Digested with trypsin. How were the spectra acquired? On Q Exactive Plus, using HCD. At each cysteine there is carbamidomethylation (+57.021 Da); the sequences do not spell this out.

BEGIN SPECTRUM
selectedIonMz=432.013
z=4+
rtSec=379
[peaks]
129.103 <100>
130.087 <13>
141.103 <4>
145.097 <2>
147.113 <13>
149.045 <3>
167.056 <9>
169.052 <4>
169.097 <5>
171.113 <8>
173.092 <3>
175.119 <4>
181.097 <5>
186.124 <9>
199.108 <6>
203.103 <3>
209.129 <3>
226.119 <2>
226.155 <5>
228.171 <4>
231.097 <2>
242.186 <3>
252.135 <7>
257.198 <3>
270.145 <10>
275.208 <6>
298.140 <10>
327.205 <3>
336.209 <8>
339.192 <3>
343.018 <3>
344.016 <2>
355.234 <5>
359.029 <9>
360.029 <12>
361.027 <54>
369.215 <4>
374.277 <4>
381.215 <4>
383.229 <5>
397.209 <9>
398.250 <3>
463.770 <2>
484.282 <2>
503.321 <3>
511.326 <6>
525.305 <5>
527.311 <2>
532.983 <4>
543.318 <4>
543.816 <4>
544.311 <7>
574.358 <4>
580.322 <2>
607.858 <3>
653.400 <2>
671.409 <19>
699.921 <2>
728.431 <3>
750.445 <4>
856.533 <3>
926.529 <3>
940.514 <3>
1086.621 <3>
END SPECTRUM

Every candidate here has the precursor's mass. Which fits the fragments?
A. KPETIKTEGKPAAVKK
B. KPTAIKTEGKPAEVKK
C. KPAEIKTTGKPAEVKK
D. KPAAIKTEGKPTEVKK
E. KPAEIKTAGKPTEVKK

Choice B, KPTAIKTEGKPAEVKK.

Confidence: 99%
Fragment ions:
* 147.113 = y1
* 275.208 = y2
* 374.277 = y3
* 503.321 = y4
* 574.358 = y5
* 671.409 = y6
* 336.209 = y6++
* 856.533 = y8
* 1086.621 = y10
* 543.816 = y10++
* 607.858 = y11++
* 699.921 = y13++
* 750.445 = y14++
* 532.983 = y15+++
* 226.155 = b2
* 327.205 = b3
* 511.326 = b5
* 926.529 = b9
* 463.770 = b9++
* 484.282 = b14+++
* 129.103 = y1-H2O
* 130.087 = y1-NH3
* 257.198 = y2-H2O
* 653.400 = y6-H2O
* 209.129 = b2-NH3
* 381.215 = b4-NH3
* 252.135 = internal-PTA-H2O
* 270.145 = internal-PTA
* 298.140 = internal-PAE
* 383.229 = internal-PTAI
* 397.209 = internal-PAEV
* 525.305 = internal-PAEVK